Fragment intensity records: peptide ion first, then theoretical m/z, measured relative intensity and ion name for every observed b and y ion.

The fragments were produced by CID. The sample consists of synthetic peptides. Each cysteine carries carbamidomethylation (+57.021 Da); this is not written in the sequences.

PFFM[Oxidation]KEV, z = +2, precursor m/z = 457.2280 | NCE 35
pk 245.128 40 <b2>
pk 247.129 3 <y2>
pk 334.167 4 <b5++>
pk 335.167 1 <y5++>
pk 375.224 14 <y3>
pk 392.197 9 <b3>
pk 398.689 100 <b6++>
pk 408.702 5 <y6++>
pk 522.259 11 <y4>
pk 539.232 18 <b4>
pk 667.327 24 <b5>
pk 669.328 97 <y5>
pk 796.370 11 <b6>
pk 816.396 25 <y6>

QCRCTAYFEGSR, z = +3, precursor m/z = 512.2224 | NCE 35
pk 298.145 19 <y5++>
pk 319.172 43 <y3>
pk 353.642 5 <b5++>
pk 379.677 48 <y6++>
pk 389.160 38 <b6++>
pk 448.215 71 <y4>
pk 470.692 43 <b7++>
pk 544.226 14 <b8++>
pk 595.283 100 <y5>
pk 608.747 19 <b9++>
pk 623.785 10 <y10++>
pk 637.258 24 <b10++>
pk 680.774 5 <b11++>
pk 703.801 5 <y11++>
pk 758.347 71 <y6>
pk 777.313 19 <b6>
pk 829.384 5 <y7>
pk 940.376 10 <b7>

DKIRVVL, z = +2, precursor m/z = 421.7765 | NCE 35
pk 132.102 16 <y1>
pk 231.170 2 <y2>
pk 244.129 7 <b2>
pk 300.216 1 <y5++>
pk 306.695 3 <b5++>
pk 356.229 100 <b6++>
pk 357.213 28 <b3>
pk 364.263 30 <y6++>
pk 486.340 11 <y4>
pk 513.314 2 <b4>
pk 599.424 33 <y5>
pk 612.383 5 <b5>
pk 711.451 83 <b6>

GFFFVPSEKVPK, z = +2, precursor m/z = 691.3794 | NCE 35
pk 244.166 6 <y2>
pk 343.234 2 <y3>
pk 352.166 14 <b3>
pk 392.732 3 <y7++>
pk 442.266 5 <y8++>
pk 471.329 11 <y4>
pk 499.234 17 <b4>
pk 515.800 4 <y9++>
pk 589.334 19 <y10++>
pk 598.302 20 <b5>
pk 784.456 100 <y7>
pk 883.525 20 <y8>
pk 911.430 2 <b8>
pk 1030.593 12 <y9>
pk 1039.525 1 <b9>
pk 1138.593 21 <b10>
pk 1177.662 2 <y10>

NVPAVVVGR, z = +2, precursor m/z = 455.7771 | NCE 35
pk 175.119 2 <y1>
pk 214.119 28 <b2>
pk 215.642 3 <y4++>
pk 331.209 1 <y3>
pk 349.221 83 <y7++>
pk 430.277 3 <y4>
pk 481.277 2 <b5>
pk 529.346 2 <y5>
pk 600.383 1 <y6>
pk 679.414 1 <b7>
pk 697.436 100 <y7>

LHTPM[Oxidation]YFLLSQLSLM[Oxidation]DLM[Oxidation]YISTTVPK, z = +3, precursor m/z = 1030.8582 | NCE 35
pk 343.234 5 <y3>
pk 352.198 5 <b3>
pk 444.282 11 <y4>
pk 454.758 5 <y8++>
pk 510.255 3 <b8++>
pk 545.329 18 <y5>
pk 566.797 5 <b9++>
pk 584.818 8 <y10++>
pk 596.286 11 <b5>
pk 610.313 3 <b10++>
pk 632.361 47 <y6>
pk 642.331 8 <y11++>
pk 674.342 16 <b11++>
pk 715.849 13 <y12++>
pk 730.884 13 <b12++>
pk 745.445 16 <y7>
pk 759.349 11 <b6>
pk 772.391 11 <y13++>
pk 774.400 13 <b13++>
pk 815.907 16 <y14++>
pk 830.942 16 <b14++>
pk 872.449 29 <y15++>
pk 904.460 18 <b15++>
pk 906.418 16 <b7>
pk 908.509 32 <y8>
pk 936.478 18 <y16++>
pk 961.973 16 <b16++>
pk 979.994 24 <y17++>
pk 1018.515 39 <b17++>
pk 1019.502 18 <b8>
pk 1036.536 5 <y18++>
pk 1055.544 32 <y9>
pk 1092.033 21 <b18++>
pk 1093.078 11 <y19++>
pk 1132.586 29 <b9>
pk 1166.613 8 <y20++>
pk 1168.628 16 <y10>
pk 1173.565 32 <b19++>
pk 1219.618 13 <b10>
pk 1230.107 84 <b20++>
pk 1248.144 26 <y21++>
pk 1273.623 11 <b21++>
pk 1283.655 26 <y11>
pk 1321.662 11 <y22++>
pk 1324.146 26 <b22++>
pk 1347.677 26 <b11>
pk 1370.188 13 <y23++>
pk 1374.670 39 <b23++>
pk 1420.712 8 <y24++>
pk 1424.204 100 <b24++>
pk 1430.691 39 <y12>
pk 1460.761 11 <b12>
pk 1472.731 13 <b25++>
pk 1489.242 11 <y25++>
pk 1543.775 8 <y13>
pk 1547.793 5 <b13>
pk 1630.807 16 <y14>
pk 1660.877 8 <b14>

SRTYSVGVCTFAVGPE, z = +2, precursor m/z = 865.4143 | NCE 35
pk 245.113 7 <y2>
pk 302.135 35 <y3>
pk 345.188 2 <b3>
pk 401.203 15 <y4>
pk 472.240 12 <y5>
pk 508.251 7 <b4>
pk 556.264 2 <b10++>
pk 595.283 8 <b5>
pk 619.309 8 <y6>
pk 629.798 3 <b11++>
pk 665.316 6 <b12++>
pk 694.352 43 <b6>
pk 714.851 8 <b13++>
pk 720.356 11 <y7>
pk 743.361 14 <b14++>
pk 751.373 9 <b7>
pk 791.888 42 <b15++>
pk 821.898 6 <y15++>
pk 850.442 43 <b8>
pk 880.387 14 <y8>
pk 979.455 5 <y9>
pk 1010.472 11 <b9>
pk 1036.477 22 <y10>
pk 1111.520 11 <b10>
pk 1135.545 7 <y11>
pk 1222.577 6 <y12>
pk 1258.589 26 <b11>
pk 1329.626 34 <b12>
pk 1385.641 2 <y13>
pk 1428.694 100 <b13>
pk 1485.715 40 <b14>
pk 1486.688 38 <y14>

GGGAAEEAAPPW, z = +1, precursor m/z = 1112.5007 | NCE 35
pk 399.203 100 <y3>
pk 470.240 6 <y4>
pk 541.277 1 <y5>
pk 572.231 2 <b7>
pk 643.268 10 <b8>
pk 670.320 2 <y6>
pk 714.305 73 <b9>
pk 799.362 2 <y7>
pk 811.358 15 <b10>
pk 908.411 6 <b11>
pk 998.458 3 <y10>

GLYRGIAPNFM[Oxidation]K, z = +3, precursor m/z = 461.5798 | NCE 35
pk 171.113 4 <b2>
pk 326.660 100 <y5++>
pk 330.695 9 <b6++>
pk 362.178 22 <y6++>
pk 366.214 40 <b7++>
pk 414.740 3 <b8++>
pk 441.217 2 <y3>
pk 490.277 2 <b4>
pk 525.282 2 <y9++>
pk 555.260 4 <y4>
pk 606.813 34 <y10++>
pk 618.813 6 <b11++>
pk 652.312 51 <y5>
pk 660.383 11 <b6>
pk 723.349 10 <y6>
pk 731.420 35 <b7>

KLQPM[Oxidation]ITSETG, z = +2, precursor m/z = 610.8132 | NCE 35
pk 177.087 3 <y2>
pk 242.186 3 <b2>
pk 306.130 1 <y3>
pk 370.245 40 <b3>
pk 393.162 4 <y4>
pk 414.736 1 <b7++>
pk 494.209 15 <y5>
pk 522.773 6 <b9++>
pk 573.297 100 <b10++>
pk 727.417 25 <b6>
pk 828.465 17 <b7>
pk 851.382 62 <y8>
pk 915.497 6 <b8>
pk 979.440 4 <y9>
pk 1044.539 29 <b9>